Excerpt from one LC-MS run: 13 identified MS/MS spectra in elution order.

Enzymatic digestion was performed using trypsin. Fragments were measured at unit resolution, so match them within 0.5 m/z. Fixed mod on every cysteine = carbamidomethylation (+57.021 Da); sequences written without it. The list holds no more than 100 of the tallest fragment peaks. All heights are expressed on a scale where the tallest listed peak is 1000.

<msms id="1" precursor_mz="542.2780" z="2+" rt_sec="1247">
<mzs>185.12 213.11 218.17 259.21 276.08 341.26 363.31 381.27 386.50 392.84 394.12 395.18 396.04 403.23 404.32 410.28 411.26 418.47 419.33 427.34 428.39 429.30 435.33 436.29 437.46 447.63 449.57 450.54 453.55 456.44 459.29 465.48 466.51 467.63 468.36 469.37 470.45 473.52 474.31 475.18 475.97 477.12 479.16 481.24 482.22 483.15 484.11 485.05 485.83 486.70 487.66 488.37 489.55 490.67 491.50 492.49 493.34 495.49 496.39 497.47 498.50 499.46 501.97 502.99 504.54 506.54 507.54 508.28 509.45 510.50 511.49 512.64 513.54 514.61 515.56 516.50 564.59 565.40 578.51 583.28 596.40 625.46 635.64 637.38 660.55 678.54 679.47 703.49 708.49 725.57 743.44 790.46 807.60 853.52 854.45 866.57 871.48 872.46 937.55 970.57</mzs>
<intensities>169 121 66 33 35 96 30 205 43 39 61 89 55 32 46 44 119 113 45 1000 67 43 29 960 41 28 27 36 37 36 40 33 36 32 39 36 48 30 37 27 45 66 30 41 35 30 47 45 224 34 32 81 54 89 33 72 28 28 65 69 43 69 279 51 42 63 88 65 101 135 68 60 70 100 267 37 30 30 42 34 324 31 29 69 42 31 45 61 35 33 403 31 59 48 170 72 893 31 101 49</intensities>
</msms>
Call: LVQM[Oxidation]SQYAK
ID confidence: very high, 99%
What each peak is: 185.12 a2+, 213.11 b2+, 218.17 y2+, 341.26 b3+, 381.27 y3+, 427.34 y7-H2O++, 436.29 y7++, 485.83 y8++, 488.37 b4+, 509.45 y4+, 596.40 y5+, 703.49 b6+, 743.44 y6+, 853.52 y7-H2O+, 854.45 y7-NH3+, 866.57 b7+, 871.48 y7+, 872.46 y7+ iso1, 937.55 b8+, 970.57 y8+

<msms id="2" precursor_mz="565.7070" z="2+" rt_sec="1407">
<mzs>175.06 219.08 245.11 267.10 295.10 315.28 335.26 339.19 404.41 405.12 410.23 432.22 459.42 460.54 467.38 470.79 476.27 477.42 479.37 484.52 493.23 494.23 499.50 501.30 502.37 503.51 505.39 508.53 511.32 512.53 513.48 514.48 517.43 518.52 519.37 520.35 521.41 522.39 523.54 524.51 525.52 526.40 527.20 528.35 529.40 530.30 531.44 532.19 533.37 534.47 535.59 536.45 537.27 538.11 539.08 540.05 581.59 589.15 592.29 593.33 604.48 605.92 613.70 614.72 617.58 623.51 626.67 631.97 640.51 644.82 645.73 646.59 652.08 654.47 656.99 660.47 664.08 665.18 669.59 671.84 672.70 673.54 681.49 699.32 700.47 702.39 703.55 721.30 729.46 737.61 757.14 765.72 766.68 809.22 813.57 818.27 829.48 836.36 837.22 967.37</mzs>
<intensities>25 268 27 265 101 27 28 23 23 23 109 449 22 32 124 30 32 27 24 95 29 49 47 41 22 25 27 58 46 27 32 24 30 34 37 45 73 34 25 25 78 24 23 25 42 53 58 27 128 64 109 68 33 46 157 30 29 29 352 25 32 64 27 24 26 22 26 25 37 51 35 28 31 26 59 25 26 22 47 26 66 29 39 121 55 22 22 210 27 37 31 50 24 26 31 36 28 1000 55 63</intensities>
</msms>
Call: YMDECPCR
ID confidence: very high, 99%
What each peak is: 175.06 y1+, 267.10 a2+, 295.10 b2+, 335.26 y2+, 410.23 b3+, 432.22 y3+, 484.52 y7++, 539.08 b4+, 540.05 b4+ iso1, 592.29 y4+, 593.33 y4+ iso1, 699.32 b5+, 700.47 b5+ iso1, 721.30 y5+, 818.27 y6-H2O+, 836.36 y6+, 837.22 y6+ iso1, 967.37 y7+

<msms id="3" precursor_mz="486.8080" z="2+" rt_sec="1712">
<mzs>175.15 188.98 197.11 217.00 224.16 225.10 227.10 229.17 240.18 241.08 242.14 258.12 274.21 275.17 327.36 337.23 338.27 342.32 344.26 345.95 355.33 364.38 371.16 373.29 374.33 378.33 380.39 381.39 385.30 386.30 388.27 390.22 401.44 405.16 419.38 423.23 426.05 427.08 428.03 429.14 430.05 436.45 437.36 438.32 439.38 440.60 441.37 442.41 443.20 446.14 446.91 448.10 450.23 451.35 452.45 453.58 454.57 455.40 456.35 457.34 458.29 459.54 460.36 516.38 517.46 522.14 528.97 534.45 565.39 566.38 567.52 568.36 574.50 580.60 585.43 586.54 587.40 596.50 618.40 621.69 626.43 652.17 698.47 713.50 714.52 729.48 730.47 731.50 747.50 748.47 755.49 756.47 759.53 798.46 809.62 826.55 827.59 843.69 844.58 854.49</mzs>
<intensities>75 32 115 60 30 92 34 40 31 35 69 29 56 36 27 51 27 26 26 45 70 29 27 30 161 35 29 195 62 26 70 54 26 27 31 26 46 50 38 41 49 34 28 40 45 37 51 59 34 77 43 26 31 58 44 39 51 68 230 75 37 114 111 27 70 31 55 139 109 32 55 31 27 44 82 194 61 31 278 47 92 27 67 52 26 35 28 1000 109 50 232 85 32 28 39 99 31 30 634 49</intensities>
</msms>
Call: KLLTELQK
ID confidence: very high, 99%
What each peak is: 225.10 b2-NH3+, 327.36 a3+, 355.33 b3+, 388.27 y3+, 438.32 b4-H2O+, 439.38 b4-NH3+, 456.35 b4+, 457.34 b4+ iso1, 585.43 b5+, 618.40 y5+, 698.47 b6+, 713.50 y6-H2O+, 731.50 y6+, 826.55 b7+, 844.58 y7+

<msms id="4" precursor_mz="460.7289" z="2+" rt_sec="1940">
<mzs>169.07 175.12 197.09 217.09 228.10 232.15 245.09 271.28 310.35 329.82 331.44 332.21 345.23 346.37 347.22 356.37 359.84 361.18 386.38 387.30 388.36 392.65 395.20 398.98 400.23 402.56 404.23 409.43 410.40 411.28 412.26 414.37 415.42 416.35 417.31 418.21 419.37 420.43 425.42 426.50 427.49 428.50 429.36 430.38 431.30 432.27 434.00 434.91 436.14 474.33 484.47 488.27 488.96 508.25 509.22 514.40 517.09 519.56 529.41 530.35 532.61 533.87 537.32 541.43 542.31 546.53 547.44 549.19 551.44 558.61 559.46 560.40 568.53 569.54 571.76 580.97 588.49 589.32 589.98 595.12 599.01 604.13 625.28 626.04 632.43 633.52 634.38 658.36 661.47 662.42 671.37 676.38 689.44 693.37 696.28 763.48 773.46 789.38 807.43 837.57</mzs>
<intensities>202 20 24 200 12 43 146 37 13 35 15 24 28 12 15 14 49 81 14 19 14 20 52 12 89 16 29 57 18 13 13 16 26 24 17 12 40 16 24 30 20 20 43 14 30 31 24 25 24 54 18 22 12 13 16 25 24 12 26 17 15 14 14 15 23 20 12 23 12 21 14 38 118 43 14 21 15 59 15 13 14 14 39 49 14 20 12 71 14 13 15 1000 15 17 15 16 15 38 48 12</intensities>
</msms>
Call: LMSDLEGR
ID confidence: very high, 99%
What each peak is: 217.09 a2+, 232.15 y2+, 245.09 b2+, 332.21 b3+, 361.18 y3+, 404.23 y7++, 474.33 y4+, 542.31 b5-H2O+, 560.40 b5+, 589.32 y5+, 658.36 y6-H2O+, 676.38 y6+, 789.38 y7-H2O+, 807.43 y7+

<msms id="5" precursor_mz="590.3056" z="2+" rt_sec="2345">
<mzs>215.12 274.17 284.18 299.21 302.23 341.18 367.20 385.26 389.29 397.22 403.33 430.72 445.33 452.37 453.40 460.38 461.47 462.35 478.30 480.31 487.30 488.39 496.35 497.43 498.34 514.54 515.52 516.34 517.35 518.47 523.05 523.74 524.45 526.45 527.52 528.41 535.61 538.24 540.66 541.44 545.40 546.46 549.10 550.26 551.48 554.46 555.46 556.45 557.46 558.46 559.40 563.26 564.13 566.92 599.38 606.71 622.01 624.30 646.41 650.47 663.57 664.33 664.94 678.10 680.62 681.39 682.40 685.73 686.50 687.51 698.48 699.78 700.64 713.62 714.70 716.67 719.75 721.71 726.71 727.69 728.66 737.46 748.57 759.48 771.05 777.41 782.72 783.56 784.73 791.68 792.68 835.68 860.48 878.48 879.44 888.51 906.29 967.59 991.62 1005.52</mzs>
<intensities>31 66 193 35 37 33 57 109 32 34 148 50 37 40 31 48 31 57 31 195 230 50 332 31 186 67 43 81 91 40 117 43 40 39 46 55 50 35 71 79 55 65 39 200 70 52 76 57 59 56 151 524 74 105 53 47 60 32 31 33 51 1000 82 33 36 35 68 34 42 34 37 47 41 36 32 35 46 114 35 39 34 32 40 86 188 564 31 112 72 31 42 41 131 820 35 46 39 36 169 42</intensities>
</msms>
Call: TSITLTCEVR
ID confidence: very high, 99%
What each peak is: 284.18 b3-H2O+, 302.23 b3+, 385.26 b4-H2O+ or y3-H2O+, 403.33 y3+ or b4+, 487.30 y8-H2O++, 496.35 y8++, 498.34 b5-H2O+, 516.34 b5+, 563.26 y4+, 564.13 y4+ iso1, 599.38 b6-H2O+, 664.33 y5+, 759.48 b7-H2O+ or y6-H2O+, 777.41 y6+, 860.48 y7-H2O+, 878.48 y7+, 879.44 y7+ iso1, 888.51 b8-H2O+, 991.62 y8+, 1005.52 b9+

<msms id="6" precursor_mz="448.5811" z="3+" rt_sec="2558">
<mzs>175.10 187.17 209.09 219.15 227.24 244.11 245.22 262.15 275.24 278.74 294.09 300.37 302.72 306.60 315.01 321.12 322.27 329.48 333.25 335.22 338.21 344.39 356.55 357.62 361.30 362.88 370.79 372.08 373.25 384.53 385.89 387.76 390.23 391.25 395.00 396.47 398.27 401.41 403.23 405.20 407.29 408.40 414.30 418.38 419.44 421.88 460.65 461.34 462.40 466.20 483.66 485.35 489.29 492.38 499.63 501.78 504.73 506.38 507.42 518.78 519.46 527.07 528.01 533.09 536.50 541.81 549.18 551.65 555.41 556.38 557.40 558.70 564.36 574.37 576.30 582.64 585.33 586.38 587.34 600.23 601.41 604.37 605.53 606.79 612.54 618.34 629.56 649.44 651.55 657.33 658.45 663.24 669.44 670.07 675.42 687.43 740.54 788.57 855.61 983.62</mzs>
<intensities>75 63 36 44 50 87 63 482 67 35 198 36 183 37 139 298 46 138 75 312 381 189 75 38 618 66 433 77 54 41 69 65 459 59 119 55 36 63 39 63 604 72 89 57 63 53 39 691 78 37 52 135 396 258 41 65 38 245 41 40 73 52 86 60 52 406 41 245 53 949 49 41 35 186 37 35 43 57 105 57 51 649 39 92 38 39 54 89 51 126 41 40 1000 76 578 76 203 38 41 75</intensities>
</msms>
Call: KGGIEAIADQVSR
ID confidence: very high, 99%
What each peak is: 175.10 y1+, 244.11 y2-H2O+, 262.15 y2+, 278.74 b6++, 302.72 y5++, 329.48 y6-H2O++, 335.22 b7++, 338.21 y6++, 361.30 y3+, 370.79 b8++, 395.00 y7++, 485.35 b5+, 489.29 y4+, 492.38 b10++, 541.81 b11++, 551.65 y10++, 556.38 b6+, 557.40 b6+ iso1, 585.33 b12++, 586.38 y5-H2O+, 587.34 y5-NH3+, 604.37 y5+, 605.53 y5+ iso1, 669.44 b7+, 675.42 y6+, 740.54 b8+, 788.57 y7+, 855.61 b9+, 983.62 b10+

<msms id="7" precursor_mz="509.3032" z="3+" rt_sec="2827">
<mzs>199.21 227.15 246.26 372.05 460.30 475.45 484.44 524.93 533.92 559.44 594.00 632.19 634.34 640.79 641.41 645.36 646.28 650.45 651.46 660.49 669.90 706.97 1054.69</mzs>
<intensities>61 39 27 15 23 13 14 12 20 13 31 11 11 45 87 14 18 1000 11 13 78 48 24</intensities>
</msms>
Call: LILRPGSDTIVDVK
ID confidence: high, 90%
What each peak is: 199.21 a2+, 227.15 b2+, 246.26 y2+, 460.30 y4+, 594.00 y11++, 640.79 b12++, 650.45 b6+ or y12++, 706.97 y13++

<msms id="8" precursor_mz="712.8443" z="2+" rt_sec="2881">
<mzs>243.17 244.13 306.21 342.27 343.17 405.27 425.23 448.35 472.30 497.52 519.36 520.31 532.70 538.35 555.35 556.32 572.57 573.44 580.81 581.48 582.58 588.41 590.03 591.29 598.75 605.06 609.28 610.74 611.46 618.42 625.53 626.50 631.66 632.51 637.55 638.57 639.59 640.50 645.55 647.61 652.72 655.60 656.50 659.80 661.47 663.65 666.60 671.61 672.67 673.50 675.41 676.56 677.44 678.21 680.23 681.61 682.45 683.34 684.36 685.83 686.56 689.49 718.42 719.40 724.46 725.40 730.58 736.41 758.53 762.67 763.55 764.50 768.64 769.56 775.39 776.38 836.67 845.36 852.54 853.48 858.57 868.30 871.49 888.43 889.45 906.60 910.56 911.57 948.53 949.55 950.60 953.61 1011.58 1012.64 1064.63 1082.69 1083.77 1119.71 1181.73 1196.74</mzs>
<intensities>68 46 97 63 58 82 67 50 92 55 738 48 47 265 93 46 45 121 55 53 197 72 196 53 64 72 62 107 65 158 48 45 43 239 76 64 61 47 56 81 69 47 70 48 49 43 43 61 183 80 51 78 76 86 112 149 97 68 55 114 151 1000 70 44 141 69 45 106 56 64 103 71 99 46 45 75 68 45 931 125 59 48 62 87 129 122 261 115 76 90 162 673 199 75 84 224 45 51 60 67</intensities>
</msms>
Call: LDNETYGINVMR
ID confidence: very high, 99%
What each peak is: 306.21 y2+, 405.27 y3+, 472.30 b4+, 519.36 y4+, 520.31 y4+ iso1, 555.35 b5-H2O+, 573.44 b5+, 590.03 y10-H2O++, 632.51 y5+, 647.61 y11-H2O++, 689.49 y6+, 718.42 b6-H2O+, 736.41 b6+, 775.39 b7-H2O+, 776.38 b7-NH3+, 852.54 y7+, 853.48 y7+ iso1, 889.45 b8-NH3+, 906.60 b8+, 953.61 y8+, 1064.63 y9-H2O+, 1082.69 y9+, 1083.77 y9+ iso1, 1119.71 b10+, 1196.74 y10+

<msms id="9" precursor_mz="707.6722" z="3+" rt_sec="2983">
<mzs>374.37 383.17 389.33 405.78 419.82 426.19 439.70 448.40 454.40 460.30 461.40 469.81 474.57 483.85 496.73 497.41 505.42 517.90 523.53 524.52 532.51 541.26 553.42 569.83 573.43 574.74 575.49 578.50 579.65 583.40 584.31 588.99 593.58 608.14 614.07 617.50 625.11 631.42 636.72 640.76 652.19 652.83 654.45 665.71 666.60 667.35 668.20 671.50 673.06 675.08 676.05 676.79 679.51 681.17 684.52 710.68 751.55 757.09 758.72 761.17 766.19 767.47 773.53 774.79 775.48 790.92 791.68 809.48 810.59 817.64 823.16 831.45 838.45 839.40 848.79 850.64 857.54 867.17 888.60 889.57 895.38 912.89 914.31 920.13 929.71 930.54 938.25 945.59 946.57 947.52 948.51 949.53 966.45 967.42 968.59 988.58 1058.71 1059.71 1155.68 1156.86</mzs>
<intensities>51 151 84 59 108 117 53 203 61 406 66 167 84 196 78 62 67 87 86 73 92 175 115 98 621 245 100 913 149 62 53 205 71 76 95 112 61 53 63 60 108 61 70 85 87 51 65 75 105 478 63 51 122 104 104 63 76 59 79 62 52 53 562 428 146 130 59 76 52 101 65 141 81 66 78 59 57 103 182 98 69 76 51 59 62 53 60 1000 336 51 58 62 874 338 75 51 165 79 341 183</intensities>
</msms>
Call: [Gln->pyro-Glu]-QGKEDCHGAPLGDAEIALTR
ID confidence: very high, 99%
What each peak is: 389.33 y3+, 419.82 b7++, 426.19 b4+, 448.40 b8++, 460.30 y4+, 461.40 y4+ iso1, 483.85 b9++, 532.51 b10++, 541.26 b5+, 573.43 y5+, 578.50 y11++, 588.99 b11++, 614.07 y12++, 617.50 b12++, 675.08 b13++, 773.53 y7+, 774.79 b15++, 790.92 y15++, 831.45 b16++, 838.45 b7+, 867.17 b17++, 888.60 y8+, 889.57 y8+ iso1, 895.38 b8+, 945.59 y9+, 946.57 y9+ iso1, 966.45 b9+, 967.42 b9+ iso1, 1058.71 y10+, 1059.71 y10+ iso1, 1155.68 y11+, 1156.86 y11+ iso1

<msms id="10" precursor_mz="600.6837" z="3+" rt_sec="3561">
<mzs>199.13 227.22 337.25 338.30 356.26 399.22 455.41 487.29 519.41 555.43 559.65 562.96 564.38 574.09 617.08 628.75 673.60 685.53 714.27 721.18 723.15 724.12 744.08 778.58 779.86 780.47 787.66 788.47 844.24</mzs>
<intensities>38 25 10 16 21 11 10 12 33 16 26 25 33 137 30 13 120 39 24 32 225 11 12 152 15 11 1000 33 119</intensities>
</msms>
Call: LLEVLDTEKELLKEK
ID confidence: high, 90%
What each peak is: 199.13 a2+, 227.22 b2+, 356.26 b3+, 559.65 y9++, 617.08 y10++, 673.60 y11++, 723.15 y12++, 778.58 y13-H2O++, 787.66 y13++, 844.24 y14++

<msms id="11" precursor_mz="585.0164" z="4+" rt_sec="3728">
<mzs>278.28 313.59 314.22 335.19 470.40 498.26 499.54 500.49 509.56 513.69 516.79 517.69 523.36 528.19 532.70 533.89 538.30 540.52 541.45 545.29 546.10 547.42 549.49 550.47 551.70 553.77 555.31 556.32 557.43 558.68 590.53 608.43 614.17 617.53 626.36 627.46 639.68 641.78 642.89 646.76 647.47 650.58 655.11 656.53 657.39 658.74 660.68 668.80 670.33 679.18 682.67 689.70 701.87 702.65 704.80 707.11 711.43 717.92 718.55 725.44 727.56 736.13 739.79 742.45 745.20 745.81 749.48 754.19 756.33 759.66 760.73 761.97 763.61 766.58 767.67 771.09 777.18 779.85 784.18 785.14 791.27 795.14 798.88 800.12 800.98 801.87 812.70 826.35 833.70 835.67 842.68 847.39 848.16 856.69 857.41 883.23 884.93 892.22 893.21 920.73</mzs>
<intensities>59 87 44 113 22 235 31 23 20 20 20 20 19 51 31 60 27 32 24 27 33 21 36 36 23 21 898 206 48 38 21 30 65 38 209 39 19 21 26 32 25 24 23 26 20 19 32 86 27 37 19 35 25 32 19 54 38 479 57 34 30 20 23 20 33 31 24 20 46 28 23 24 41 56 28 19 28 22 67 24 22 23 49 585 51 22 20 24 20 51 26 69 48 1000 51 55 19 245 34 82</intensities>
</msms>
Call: ADFSEEYKRLDEDLAGYCR
ID confidence: very high, 99%
What each peak is: 313.59 y5++, 335.19 y2+, 498.26 y3+, 555.31 y4+, 556.32 y4+ iso1, 626.36 y5+, 627.46 y5+ iso1, 717.92 y17+++, 800.12 b13++, 856.69 b14++, 892.22 b15++, 920.73 b16++

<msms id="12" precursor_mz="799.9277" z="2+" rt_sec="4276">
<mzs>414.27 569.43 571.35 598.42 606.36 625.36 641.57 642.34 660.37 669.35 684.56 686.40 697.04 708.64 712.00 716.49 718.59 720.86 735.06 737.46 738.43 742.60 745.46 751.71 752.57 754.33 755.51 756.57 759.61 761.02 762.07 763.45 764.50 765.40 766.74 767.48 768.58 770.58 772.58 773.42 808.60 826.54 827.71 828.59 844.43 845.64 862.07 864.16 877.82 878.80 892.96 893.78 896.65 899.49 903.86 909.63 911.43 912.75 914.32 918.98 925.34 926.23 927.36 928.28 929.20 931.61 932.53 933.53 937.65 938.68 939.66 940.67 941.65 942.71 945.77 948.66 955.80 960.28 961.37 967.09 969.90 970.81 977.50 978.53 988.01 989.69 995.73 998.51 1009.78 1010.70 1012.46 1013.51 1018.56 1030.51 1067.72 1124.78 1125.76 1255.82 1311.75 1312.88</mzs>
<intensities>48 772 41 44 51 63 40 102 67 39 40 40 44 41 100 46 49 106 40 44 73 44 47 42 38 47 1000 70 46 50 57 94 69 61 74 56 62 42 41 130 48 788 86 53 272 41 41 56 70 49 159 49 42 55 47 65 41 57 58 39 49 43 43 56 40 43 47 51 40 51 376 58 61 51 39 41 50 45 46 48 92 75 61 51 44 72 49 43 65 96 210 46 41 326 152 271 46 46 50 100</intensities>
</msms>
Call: SAQGMGGALAWPALLR
ID confidence: very high, 99%
What each peak is: 569.43 y5+, 571.35 b7-H2O+, 642.34 b8-H2O+, 660.37 b8+, 720.86 y14++, 737.46 y6-H2O+, 755.51 y6+, 773.42 b9+, 826.54 y7+, 827.71 y7+ iso1, 844.43 b10+, 939.66 y8+, 940.67 y8+ iso1, 1010.70 y9+, 1012.46 b11-H2O+, 1030.51 b11+, 1067.72 y10+, 1124.78 y11+, 1125.76 y11+ iso1, 1255.82 y12+, 1311.75 b14+, 1312.88 y13+

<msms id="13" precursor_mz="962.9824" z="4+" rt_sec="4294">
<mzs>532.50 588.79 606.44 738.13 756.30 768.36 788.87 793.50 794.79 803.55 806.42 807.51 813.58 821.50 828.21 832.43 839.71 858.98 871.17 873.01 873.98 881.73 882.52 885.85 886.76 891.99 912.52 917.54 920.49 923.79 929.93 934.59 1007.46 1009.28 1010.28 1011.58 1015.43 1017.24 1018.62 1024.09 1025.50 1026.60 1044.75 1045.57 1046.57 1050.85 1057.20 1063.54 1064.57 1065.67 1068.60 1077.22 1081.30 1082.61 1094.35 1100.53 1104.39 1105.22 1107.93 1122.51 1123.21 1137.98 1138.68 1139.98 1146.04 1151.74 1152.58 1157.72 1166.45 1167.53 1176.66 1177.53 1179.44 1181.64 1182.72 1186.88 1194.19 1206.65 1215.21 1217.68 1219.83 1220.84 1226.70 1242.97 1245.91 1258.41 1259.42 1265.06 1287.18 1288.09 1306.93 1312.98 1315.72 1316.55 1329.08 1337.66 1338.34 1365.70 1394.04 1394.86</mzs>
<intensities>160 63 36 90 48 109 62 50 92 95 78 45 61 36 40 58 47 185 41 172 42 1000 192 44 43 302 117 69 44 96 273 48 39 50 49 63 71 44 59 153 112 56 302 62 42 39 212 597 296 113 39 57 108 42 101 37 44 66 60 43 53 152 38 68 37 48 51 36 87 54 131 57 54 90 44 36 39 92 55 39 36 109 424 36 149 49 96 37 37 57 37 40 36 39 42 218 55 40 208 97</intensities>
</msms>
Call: QENKDFVGTTVSSVLRPGGDVSGWGVLPCPVAHTQGP
ID confidence: very high, 99%
What each peak is: 532.50 y10++, 803.55 b15++, 806.42 y8+, 807.51 y8+ iso1, 858.98 b25+++, 881.73 b16++ or y17++, 891.99 b26+++, 1044.75 y21++ or b20++, 1063.54 y10+, 1064.57 y10+ iso1, 1094.35 b21++, 1137.98 b22++, 1166.45 b23++, 1176.66 y11+, 1177.53 y11+ iso1, 1226.70 b35+++, 1259.42 b24++, 1337.66 b26++, 1394.04 b27++